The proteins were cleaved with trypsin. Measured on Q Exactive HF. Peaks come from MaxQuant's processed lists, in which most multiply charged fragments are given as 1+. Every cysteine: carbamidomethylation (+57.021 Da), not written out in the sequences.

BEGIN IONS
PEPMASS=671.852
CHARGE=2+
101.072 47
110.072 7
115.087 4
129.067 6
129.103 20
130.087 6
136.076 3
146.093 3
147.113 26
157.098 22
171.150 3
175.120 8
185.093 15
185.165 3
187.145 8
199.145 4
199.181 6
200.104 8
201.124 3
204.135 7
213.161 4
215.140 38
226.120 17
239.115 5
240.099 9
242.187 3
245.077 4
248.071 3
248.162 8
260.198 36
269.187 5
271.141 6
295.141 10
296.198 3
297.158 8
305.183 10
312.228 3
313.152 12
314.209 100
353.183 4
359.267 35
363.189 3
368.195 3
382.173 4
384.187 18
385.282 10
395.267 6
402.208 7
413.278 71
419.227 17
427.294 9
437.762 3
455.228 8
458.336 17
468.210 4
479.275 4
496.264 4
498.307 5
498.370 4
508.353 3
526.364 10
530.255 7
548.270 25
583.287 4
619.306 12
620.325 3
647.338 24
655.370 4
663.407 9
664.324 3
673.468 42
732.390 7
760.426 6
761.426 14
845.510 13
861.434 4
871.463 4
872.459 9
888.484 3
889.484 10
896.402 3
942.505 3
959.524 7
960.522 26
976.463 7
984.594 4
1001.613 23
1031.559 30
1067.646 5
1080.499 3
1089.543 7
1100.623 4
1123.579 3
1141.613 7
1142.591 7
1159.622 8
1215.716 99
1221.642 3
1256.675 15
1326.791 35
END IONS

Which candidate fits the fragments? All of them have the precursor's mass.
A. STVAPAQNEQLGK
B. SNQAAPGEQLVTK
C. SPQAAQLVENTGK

C.

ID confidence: 99%
Fragment ions: 101.072 = immonium Q; 129.103 = y1-H2O; 130.087 = y1-NH3; 147.113 = y1; 157.098 = a2; 185.093 = b2; 204.135 = y2; 295.141 = b3-H2O; 305.183 = y3; 313.152 = b3; 384.187 = b4; 419.227 = y4; 455.228 = b5; 530.255 = y5-H2O; 548.270 = y5; 583.287 = b6; 647.338 = y6; 760.426 = y7; 871.463 = y8-NH3; 888.484 = y8; 959.524 = y9